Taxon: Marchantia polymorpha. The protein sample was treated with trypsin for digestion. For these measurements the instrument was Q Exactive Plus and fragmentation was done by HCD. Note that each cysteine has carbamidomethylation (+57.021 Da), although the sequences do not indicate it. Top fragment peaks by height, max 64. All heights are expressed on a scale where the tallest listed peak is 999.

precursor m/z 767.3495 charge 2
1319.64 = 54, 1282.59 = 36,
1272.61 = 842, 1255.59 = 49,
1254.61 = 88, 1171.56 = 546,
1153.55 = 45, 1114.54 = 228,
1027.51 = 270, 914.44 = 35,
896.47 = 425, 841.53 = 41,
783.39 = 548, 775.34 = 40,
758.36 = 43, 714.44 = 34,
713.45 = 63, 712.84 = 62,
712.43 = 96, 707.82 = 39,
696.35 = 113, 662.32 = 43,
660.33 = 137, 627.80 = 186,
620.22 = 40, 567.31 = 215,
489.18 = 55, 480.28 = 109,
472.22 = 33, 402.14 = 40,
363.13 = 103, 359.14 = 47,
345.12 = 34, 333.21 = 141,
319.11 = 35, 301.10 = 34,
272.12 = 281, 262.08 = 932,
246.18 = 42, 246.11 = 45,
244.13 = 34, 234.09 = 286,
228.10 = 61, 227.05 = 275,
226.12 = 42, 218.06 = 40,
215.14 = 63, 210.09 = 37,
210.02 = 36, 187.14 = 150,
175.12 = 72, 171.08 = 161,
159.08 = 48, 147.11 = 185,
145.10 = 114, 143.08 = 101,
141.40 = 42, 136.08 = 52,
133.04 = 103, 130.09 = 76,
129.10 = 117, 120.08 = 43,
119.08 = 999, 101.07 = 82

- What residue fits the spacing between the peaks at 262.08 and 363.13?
  Taking the difference yields 101.05, in agreement with threonine (T), residue mass 101.05.

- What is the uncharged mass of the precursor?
  1532.684 Da = 2 × (m/z − 1.00728).

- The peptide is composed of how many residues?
  Its length is 14 residues.

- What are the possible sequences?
  TCTGSMLSESFSVK
Confidence: confident

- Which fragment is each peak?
  120.08 → immonium F
129.10 → y1-H2O
130.09 → y1-NH3
133.04 → immonium C(cam)
147.11 → y1
159.08 → internal-TG
228.10 → internal-TGS-H2O
234.09 → a2
246.11 → internal-TGS
246.18 → y2
262.08 → b2
301.10 → internal-CTG-H2O
319.11 → internal-CTG
333.21 → y3
345.12 → b3-H2O
363.13 → b3
402.14 → b4-H2O
480.28 → y4
489.18 → b5-H2O
567.31 → y5
620.22 → b6-H2O
627.80 → y12-H2O²⁺
696.35 → y6
707.82 → y13-H2O²⁺
783.39 → y7
896.47 → y8
1027.51 → y9
1114.54 → y10
1153.55 → y11-H2O
1171.56 → y11
1254.61 → y12-H2O
1255.59 → y12-NH3
1272.61 → y12

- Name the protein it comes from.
  Uncharacterized protein (Mp_3g13500, A0AAF6B0F5), residues 61 to 74 (not unique: other genes encoding it, 1).

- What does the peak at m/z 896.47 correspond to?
  The identity of the m/z 896.47 peak is y8: the last 8 residues (LSESFSVK), charge 1+.

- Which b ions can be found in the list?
  b2 and b3.

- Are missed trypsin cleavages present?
  Zero.